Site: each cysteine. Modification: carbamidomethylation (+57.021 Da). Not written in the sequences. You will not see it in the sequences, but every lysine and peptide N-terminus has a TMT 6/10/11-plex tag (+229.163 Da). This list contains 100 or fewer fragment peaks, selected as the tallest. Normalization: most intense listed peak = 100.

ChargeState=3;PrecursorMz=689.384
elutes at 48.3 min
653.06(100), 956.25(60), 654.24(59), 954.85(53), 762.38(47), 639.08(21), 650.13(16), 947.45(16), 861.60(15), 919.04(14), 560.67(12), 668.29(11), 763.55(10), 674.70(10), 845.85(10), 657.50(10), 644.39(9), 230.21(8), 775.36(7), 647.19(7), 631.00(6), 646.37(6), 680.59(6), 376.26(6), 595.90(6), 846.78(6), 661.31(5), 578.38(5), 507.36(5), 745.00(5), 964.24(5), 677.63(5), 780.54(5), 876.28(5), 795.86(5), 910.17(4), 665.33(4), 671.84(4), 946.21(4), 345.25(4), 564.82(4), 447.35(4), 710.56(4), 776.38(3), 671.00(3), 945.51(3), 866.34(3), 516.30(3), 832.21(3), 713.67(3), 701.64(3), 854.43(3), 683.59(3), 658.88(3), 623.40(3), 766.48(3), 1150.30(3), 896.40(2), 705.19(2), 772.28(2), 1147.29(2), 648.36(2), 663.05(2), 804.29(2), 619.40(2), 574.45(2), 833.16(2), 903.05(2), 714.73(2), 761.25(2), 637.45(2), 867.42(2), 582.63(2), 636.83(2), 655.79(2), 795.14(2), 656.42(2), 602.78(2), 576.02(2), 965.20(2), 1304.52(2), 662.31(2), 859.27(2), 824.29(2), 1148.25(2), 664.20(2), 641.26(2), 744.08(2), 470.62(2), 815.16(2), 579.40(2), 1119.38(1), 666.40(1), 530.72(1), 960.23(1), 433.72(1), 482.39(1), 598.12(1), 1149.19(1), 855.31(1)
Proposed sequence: DGNMQTAKPSAMK (confidence 0.99)
Formula: C79[13C]12H155N20[15N]3O26S2 | Calculated mass: 2065.1269 Da | Intensity explained: 39% | Cleavages seen: 11 of 12 | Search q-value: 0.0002 | Protein's organism: Homo sapiens | Measured neutral mass: 2065.130 Da
Peak assignments:
b8++	653.06
y5	762.38
b7	947.45
y12++	861.60
y6++	560.67
y5 isotope	763.55
b12++	845.85
b5	775.36
b4	647.19
y8++	646.37
y1	376.26
y7++	595.90
y3	578.38
y2	507.36
b10++	745.00
b11++	780.54
y4	665.33
b1	345.25
y9++	710.56
b5 isotope	776.38
b3	516.30
y3 isotope	579.40
y4 isotope	666.40

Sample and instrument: The sample originates from Homo sapiens. Experimental condition: run type: fraction series; material: hiPSC-derived pancreatic endocrine cells and adult pancreatic islets (mixed in TMT pool); extract: basic pH reversed-phase peptide fraction. Digestion: trypsin. The measurements used Orbitrap Fusion as the mass spectrometer and CID for fragmentation. Fragment tolerance: 0.5 m/z.